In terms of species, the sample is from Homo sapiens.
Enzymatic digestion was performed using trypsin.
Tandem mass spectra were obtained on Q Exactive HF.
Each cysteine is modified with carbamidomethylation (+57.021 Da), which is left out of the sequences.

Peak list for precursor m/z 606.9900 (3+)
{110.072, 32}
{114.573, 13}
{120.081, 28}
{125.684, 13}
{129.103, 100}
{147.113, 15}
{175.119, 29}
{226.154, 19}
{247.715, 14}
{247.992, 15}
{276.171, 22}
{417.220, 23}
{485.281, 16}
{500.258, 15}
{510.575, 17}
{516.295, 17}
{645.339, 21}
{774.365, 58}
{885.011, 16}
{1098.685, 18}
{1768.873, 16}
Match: SRLQFSTPKEEVGANR (90%)
Modifications: none
Molecular formula: C77H127N25O26
Calculated mass: 1817.9384 Da
Error: +5.4 ppm
From protein: Cadherin-related family member 2 (CDHR2, Q9BYE9)
Residues the ladder does not order: S1-Q4, F5-T7, P8-K9, G13-N15
Annotation:
y1+ +R 175.119
y4+ +GAN 417.220
y5+ +V 516.295
y6+ +E 645.339
y7+ +E 774.365
y9++ +PK 500.258
b4+ 485.281
internal-PK 226.154
imm(F) 120.081